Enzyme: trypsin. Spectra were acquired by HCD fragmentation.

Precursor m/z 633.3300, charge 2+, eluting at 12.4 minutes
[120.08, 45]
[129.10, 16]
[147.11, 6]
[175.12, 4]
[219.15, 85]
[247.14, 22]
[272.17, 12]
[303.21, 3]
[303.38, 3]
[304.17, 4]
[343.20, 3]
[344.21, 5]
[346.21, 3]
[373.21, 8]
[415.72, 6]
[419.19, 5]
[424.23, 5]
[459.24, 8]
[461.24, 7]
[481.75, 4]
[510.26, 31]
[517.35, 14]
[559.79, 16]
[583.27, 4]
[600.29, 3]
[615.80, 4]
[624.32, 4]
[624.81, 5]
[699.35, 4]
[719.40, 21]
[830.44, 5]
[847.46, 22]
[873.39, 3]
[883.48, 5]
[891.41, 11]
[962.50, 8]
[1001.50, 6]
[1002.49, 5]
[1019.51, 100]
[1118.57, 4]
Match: FVGDQSDTLRK
Est. probability: 0.99
Modifications: none
Elemental formula: C54H88N16O19
Precursor error: +3.4 ppm
Observed mass: 1264.645 Da
Order not shown by the fragments: S6-D7, T8-L9
Ions assigned:
[120.08, 45] "imm F"
[129.10, 16] "y1-H2O"
[147.11, 6] "y1"
[175.12, 4] "none"
[219.15, 85] "a2"
[247.14, 22] "b2"
[272.17, 12] "none"
[303.21, 3] "y2"
[303.38, 3] "none"
[304.17, 4] "b3"
[343.20, 3] "none"
[344.21, 5] "none"
[346.21, 3] "none"
[373.21, 8] "none"
[415.72, 6] "y7-NH3^2"
[419.19, 5] "b4"
[424.23, 5] "y7^2"
[459.24, 8] "none"
[461.24, 7] "none"
[481.75, 4] "y8^2"
[510.26, 31] "y9^2"
[517.35, 14] "y4"
[559.79, 16] "y10^2"
[583.27, 4] "none"
[600.29, 3] "none"
[615.80, 4] "none"
[624.32, 4] "precursor-H2O^2"
[624.81, 5] "precursor-NH3^2"
[699.35, 4] "none"
[719.40, 21] "y6"
[830.44, 5] "y7-NH3"
[847.46, 22] "y7"
[873.39, 3] "none"
[883.48, 5] "none"
[891.41, 11] "none"
[962.50, 8] "y8"
[1001.50, 6] "y9-H2O"
[1002.49, 5] "y9-NH3"
[1019.51, 100] "y9"
[1118.57, 4] "y10"